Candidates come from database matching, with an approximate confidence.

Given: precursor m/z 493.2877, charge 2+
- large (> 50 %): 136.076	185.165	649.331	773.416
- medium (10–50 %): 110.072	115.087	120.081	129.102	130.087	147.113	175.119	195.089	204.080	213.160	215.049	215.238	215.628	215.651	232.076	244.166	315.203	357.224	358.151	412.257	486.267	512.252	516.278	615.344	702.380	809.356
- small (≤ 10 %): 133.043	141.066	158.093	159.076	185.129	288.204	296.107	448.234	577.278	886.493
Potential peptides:
* VLASVGGSAPK: 0.99
PTMs: none | Theoretical neutral mass: 984.5604 Da | Precursor mass error: +0.5 ppm | Share of listed intensity explained: 43% | Bonds covered: 8 of 10 | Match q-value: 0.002 | Neutral mass: 984.561 Da | Order taken from the database: G6-S8
Marked peaks: 147.113 y1, 244.166 y2, 315.203 y3, 516.278 y6, 615.344 y7, 702.380 y8, 773.416 y9, 886.493 y10, 213.160 b2, 129.102 y1-H2O, 130.087 y1-NH3, 185.165 a2

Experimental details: The sample analysed here came from Brachypodium distachyon. The sample: material: leaf; health: healthy; extract: co-immunoprecipitation eluate, in-gel trypsin digest. Proteins were digested with trypsin. Data acquired on Q Exactive HF. Processing: isotope clusters collapsed and converted to charge 1; other peaks left as measured.